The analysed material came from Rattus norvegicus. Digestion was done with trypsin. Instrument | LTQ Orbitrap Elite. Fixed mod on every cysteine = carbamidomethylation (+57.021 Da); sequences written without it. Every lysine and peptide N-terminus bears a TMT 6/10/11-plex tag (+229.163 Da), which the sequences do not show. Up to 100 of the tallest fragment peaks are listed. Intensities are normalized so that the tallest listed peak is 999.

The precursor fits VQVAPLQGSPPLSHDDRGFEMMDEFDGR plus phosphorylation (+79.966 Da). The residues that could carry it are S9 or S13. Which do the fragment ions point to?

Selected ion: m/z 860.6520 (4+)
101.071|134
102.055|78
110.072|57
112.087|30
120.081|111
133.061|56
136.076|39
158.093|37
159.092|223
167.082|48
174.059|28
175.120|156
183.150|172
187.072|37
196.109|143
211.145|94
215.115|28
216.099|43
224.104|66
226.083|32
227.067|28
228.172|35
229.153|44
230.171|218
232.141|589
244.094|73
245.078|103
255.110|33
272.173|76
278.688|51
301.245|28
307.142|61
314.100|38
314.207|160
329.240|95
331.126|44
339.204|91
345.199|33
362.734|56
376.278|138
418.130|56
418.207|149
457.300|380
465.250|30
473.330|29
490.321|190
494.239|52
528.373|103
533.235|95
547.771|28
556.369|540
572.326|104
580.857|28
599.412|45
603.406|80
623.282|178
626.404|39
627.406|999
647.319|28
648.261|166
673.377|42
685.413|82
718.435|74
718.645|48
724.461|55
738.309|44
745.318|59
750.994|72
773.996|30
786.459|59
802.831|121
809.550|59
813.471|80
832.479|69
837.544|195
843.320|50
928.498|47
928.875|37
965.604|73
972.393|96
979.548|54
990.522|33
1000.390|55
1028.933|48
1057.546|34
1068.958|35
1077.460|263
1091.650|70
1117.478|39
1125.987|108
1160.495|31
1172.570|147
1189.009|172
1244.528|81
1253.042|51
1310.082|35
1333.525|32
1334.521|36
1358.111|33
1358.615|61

S9 accounts for y16(2+) at 972.393, y18(2+) at 1077.460 and y19(2+) at 1125.987, which S13 cannot do. The peptide is VQVAPLQGS(ph)PPLSHDDRGFEMMDEFDGR, with the modification on S9.

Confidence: almost certain, 99%
Fragment matches: 175.120: y1 +R | 232.141: y2 +G | 494.239: y4 +FD | 623.282: y5 +E | 738.309: y6 +D | 1000.390: y8 +MM | 1333.525: y11 +GFE | 745.318: y12(2+) +R | 802.831: y13(2+) +D | 928.875: y15(2+) +HD | 972.393: y16(2+) +S | 1028.933: y17(2+) +L | 1077.460: y18(2+) +P | 718.645: y18(3+) | 1125.987: y19(2+) +P | 750.994: y19(3+) | 329.240: b1 +V | 457.300: b2 +Q | 556.369: b3 +V | 627.406: b4 +A | 724.461: b5 +P | 837.544: b6 +L | 965.604: b7 +Q | 158.093: y1-17 | 215.115: y2-17 | 1117.478: y19-17(2+) | 1160.495: y20-98(2+) | 1189.009: y21-98(2+) | 1253.042: y22-98(2+) | 1358.111: y24-98(2+) | 1091.650: b9-98 | 301.245: a1 | 528.373: a3 | 599.412: a4 | 809.550: a6 | 183.150: int PL-28 | 211.145: int PL | 227.067: int DE-18 | 245.078: int DE | 339.204: int PLQ | 647.319: int PPLSHD | 101.071: Q immonium | 102.055: E immonium | 110.072: H immonium | 112.087: R-17 immonium | 120.081: F immonium | 230.171: cleaved tag | 1334.521: y11 M+1 | 1358.615: y24-98(2+) M+1